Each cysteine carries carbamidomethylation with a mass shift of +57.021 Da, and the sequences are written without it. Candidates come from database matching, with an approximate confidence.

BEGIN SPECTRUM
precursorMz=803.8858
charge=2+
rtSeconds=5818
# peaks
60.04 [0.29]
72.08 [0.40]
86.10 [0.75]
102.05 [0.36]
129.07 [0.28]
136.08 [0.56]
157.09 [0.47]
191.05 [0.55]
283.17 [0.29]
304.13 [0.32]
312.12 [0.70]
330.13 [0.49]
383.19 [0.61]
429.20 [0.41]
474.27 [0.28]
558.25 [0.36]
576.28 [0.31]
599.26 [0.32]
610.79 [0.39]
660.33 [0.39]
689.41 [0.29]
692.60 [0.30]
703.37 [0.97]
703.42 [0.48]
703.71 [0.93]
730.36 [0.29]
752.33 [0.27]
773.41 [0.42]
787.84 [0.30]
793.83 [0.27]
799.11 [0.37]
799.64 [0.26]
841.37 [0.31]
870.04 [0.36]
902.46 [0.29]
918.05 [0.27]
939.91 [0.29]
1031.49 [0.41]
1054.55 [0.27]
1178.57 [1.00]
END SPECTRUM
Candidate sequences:
- EEAVFEEIADELGR (99%)
Mods: none; Monoisotopic mass: 1605.7522 Da; Mass error: +3.0 ppm; Backbone bonds with an ion: 7 of 13; Protein: DUF4872 domain-containing protein (HFX_6060, I3RAC7); Location: 321-334; Protein's organism: Haloferax mediterranei; Order taken from the database: E1-A3, A9-D10, E11-R14
Peak labels:
72.08	Imm-V
86.10	Imm-L/I
312.12	b3-H2O
330.13	b3
429.20	b4
474.27	y4
558.25	b5-H2O
660.33	y6
730.36	y13-H2O 2+
773.41	y7
902.46	y8
1031.49	y9
1178.57	y10

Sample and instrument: Source organism: Haloferax mediterranei ATCC 33500. Conditions of this sample: strain: R-4 (ATCC 33500); material: membrane fraction (detergent micelles); genotype: wild type; treatment: anaerobic with 50 mM nitrate (denitrifying); time: 6 days anaerobic incubation; medium: 20% salt water with 0.5% yeast extract; extract: Triton X-100 solubilised membrane proteins; method: reversed-phase peptide LC, positive ESI QTOF, Auto MS/MS. Cleavage enzyme: trypsin. Fragmentation = CID.